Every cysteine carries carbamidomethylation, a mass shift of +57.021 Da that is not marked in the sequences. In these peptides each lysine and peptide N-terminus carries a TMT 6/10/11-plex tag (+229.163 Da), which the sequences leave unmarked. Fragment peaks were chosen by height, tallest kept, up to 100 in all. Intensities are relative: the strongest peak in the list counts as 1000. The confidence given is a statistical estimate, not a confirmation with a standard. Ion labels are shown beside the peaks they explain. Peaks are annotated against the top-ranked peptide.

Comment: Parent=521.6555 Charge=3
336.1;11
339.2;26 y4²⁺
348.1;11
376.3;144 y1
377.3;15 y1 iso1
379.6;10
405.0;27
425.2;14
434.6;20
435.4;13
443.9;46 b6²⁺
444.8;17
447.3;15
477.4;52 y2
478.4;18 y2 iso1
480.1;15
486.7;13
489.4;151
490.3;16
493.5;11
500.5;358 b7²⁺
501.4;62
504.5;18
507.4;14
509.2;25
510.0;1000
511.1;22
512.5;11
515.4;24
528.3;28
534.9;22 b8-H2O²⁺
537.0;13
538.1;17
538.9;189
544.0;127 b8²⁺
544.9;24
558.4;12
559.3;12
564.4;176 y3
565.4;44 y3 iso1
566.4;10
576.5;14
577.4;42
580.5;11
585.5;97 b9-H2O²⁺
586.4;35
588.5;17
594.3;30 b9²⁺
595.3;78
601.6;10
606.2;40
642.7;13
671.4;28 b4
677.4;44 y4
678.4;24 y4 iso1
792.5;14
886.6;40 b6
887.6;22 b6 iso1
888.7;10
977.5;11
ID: NTLLSQISTK
ID confidence: 0.90
Next best: -
Modified residues: only the fixed ones
Formula: C63[13C]8H125N15[15N]2O21
Calculated monoisotopic mass: 1561.9445 Da
Mass error: +0.1 ppm
Intensity explained: 38%
Bond coverage: 5 of 9
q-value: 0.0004
Protein: Golgin subfamily B member 1 (GOLGB1, Q14789)
Protein positions: 1871-1880
Species: Homo sapiens
Precursor neutral mass: 1561.945 Da
Stretches of unproven order: N1-L4, S5-Q6

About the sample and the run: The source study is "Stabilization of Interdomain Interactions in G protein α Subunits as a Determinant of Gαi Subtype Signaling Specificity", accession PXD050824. The sample originates from Homo sapiens. Enzyme: trypsin. Instrument and fragmentation method: Orbitrap Fusion, CID. Low-resolution MS/MS; allow 0.5 m/z on fragment masses.